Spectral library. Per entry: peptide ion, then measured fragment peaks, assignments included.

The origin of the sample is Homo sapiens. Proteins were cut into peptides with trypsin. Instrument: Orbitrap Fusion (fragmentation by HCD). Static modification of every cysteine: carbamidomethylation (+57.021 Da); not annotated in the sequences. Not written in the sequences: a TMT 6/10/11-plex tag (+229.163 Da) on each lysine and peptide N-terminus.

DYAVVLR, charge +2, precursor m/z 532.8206
112.0869 35 immonium R-NH3
116.0705 42
120.0807 28
136.0755 28 immonium Y
156.1129 69
158.0924 121 y1-NH3
173.4574 294
175.1189 811 y1
185.1651 31 int(VL-CO)
188.1599 34
213.1594 41 int(VL)
230.1702 257 tag ion
248.1810 56
271.1762 234 y2-NH3
273.2120 65
288.2032 52 y2
329.2385 31
345.1971 249 b1
370.2452 67 y3-NH3
376.2758 112
387.2713 30 y3
430.2859 42
463.3081 49
466.8074 33
475.3132 45
475.8123 92
480.2650 38 a2
486.3415 48 y4
489.3605 31
508.2610 124 b2
523.8141 67 precursor-H2O++
539.3388 66
546.3816 87
550.3387 31
551.3007 37 a3
557.3786 79 y5
579.2978 476 b3
588.3552 56
607.3627 77
612.3561 28
616.3692 48
630.3663 35
650.3724 102 a4
677.3679 39
678.3666 999 b4
694.3936 31
699.4012 36
717.4129 47
720.4410 470 y6
749.4376 63 a5
762.3799 84
776.4351 51
777.4352 876 b5
818.4554 29
835.4686 151
889.4835 39
890.5211 197 b6
904.5717 47
905.5732 108
906.5010 528
907.5034 719
908.5786 36
909.5115 344
910.5129 405
Match confidence: 99%

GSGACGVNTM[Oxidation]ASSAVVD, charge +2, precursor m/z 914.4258
171.1490 84
173.4526 64
173.4622 140
199.1439 82
219.0797 98
228.0983 91
230.1699 111 tag ion
231.0791 58
233.1128 93 y2
248.1809 92
249.0903 85
258.1442 61 int(SAV)
320.1266 51 int(TM[Oxidation]A)
345.1216 51
409.7036 113
434.1697 58 int(NTM[Oxidation]A)
495.2378 131
502.2825 182 b4
508.2448 641
517.2503 461
536.2591 66
568.7540 57
572.7576 67
573.2508 60
581.7630 393
590.7681 156
617.2813 166
617.7774 193
626.2874 208
628.7972 52
637.8050 70
651.7930 56
652.2855 68
660.7972 78
662.3120 196 b5
663.3070 76
669.8035 64
686.3063 52
686.7986 59
695.8069 50
707.8326 80
719.3344 267 b6
730.8287 55
738.4429 56
738.9492 69
766.4251 51
790.4077 184 a7
818.4033 999 b7
855.9508 64
864.9576 197
881.4847 53
897.5694 98
899.8298 50
932.4465 696 b8
1005.5010 50 a9
1015.4771 88 b9-H2O
1033.4937 443 b9
1116.5325 119 b10-CH4SO
1180.5332 183 b10
1181.5221 84
1187.5692 57 b11-CH4SO
1225.7650 72
1251.5673 98 b11
1496.6704 57 b14
Match confidence: 99%

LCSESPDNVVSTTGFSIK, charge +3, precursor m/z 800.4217
110.0709 103
120.0807 169 immonium F
136.0753 68
173.4570 414
175.1184 95
213.0867 107 int(PD)
230.1698 361 tag ion
248.1811 176
272.1233 56
278.1490 80
299.1347 72
327.1292 383 int(PDN)
376.2752 794 y1
381.1779 50
398.2022 49
414.1619 62 int(SPDN)
426.1976 57 int(PDNV)
443.7626 81
447.3116 98
489.3600 373 y2
494.2965 82
503.2825 68 b2
544.2504 101
560.3967 71
562.3538 50
566.7590 98
576.3923 595 y3
593.7862 69
616.2947 805
635.3372 73
665.8282 68
674.3853 54
690.4087 87
719.3630 288 b4
723.4593 310 y4
732.4564 60
744.3982 60
751.9083 70
778.3982 70 a5
780.4823 882 y5
788.3821 110 b5-H2O
806.3913 999 b5
863.5053 65
876.4687 82
881.5303 325 y6
886.5208 583
920.5203 172
976.5175 68
982.5756 180 y7
985.5881 65
1004.5237 462
1018.4668 407 b7
1033.5901 131
1069.6106 516 y8
1086.5651 51
1104.5199 55 a8
1115.4922 76 b8-NH3
1132.5149 777 b8
1168.6676 149 y9
1203.5903 71 a9
1231.5844 422 b9
1330.6537 257 b10
1928.2094 52
1928.5897 52
Match confidence: 99%